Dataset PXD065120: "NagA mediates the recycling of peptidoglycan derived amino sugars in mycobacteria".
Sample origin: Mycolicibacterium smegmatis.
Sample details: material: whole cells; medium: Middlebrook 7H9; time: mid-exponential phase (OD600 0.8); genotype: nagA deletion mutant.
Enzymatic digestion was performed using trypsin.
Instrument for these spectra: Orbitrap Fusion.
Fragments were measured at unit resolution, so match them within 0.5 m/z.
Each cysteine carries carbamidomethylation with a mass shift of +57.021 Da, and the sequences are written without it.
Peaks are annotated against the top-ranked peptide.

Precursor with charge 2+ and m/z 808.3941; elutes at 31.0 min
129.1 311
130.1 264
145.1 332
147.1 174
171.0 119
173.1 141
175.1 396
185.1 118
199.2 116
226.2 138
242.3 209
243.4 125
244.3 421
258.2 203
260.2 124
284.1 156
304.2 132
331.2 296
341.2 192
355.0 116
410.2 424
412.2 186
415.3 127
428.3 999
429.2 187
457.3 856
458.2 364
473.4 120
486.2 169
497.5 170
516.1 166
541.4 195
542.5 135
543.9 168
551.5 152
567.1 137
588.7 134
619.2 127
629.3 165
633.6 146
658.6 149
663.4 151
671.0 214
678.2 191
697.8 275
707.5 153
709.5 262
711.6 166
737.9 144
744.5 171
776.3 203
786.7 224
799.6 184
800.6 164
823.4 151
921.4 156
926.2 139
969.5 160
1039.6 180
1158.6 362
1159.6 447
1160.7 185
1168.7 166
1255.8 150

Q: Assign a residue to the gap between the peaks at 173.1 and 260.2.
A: Delta = 87.1; match: serine (S) (residue mass 87.0).

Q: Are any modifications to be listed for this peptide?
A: None.

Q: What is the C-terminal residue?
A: Residue: lysine (K).

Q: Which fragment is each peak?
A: 129.1 is y(1)-H2O | 145.1 is a(2) | 147.1 is y(1) | 173.1 is b(2) | 226.2 is y(2)-H2O | 244.3 is y(2) | 260.2 is b(3) | 331.2 is y(3) | 410.2 is y(4)-H2O | 412.2 is y(8)++ | 428.3 is y(4) | 429.2 is y(4) M+1 | 541.4 is y(5) | 709.5 is y(7) | 799.6 is prec-H2O++ | 823.4 is y(8) | 1039.6 is y(10) | 1168.7 is y(11)

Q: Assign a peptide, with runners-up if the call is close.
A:
* TASTSESENPAIPSPK: confident, 99%